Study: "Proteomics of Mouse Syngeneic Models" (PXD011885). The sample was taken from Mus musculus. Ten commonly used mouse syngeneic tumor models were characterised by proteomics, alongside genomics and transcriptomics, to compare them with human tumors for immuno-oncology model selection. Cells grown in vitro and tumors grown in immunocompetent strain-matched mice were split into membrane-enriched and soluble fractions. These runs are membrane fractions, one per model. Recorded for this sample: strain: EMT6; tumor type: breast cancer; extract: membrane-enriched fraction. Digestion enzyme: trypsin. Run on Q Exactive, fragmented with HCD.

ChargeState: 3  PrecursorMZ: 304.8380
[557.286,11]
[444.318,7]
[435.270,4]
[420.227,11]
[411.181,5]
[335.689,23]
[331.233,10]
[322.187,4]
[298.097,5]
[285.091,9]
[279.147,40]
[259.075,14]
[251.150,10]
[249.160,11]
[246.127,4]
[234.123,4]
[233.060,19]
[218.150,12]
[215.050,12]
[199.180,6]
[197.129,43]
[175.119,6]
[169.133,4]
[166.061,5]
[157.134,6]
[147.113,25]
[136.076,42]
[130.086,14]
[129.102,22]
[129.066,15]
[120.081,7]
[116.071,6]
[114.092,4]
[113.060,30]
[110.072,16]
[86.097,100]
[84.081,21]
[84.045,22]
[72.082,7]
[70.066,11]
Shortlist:
1. EILHC(cam)LK - secure, 98%
Molecular formula: C40H69N11O11S
Precursor error: +2.5 ppm
Backbone bonds with an ion: 4 of 6
Organism: Mus musculus
Order not fixed by the main ion series: E1-I2, C5-L6
Interpreted peaks:
[557.286,11] y4
[444.318,7] ?
[435.270,4] ?
[420.227,11] y3
[411.181,5] int LHC(cam)
[335.689,23] y5(2+)
[331.233,10] ?
[322.187,4] ?
[298.097,5] ?
[285.091,9] ?
[279.147,40] y4(2+)
[259.075,14] ?
[251.150,10] ?
[249.160,11] ?
[246.127,4] ?
[234.123,4] ?
[233.060,19] ?
[218.150,12] ?
[215.050,12] ?
[199.180,6] ?
[197.129,43] ?
[175.119,6] ?
[169.133,4] ?
[166.061,5] ?
[157.134,6] ?
[147.113,25] y1
[136.076,42] ?
[130.086,14] y1-17
[129.102,22] y1-18
[129.066,15] ?
[120.081,7] ?
[116.071,6] ?
[114.092,4] ?
[113.060,30] ?
[110.072,16] imm. H
[86.097,100] imm. L/I
[84.081,21] imm. K-17
[84.045,22] imm. E-18
[72.082,7] ?
[70.066,11] ?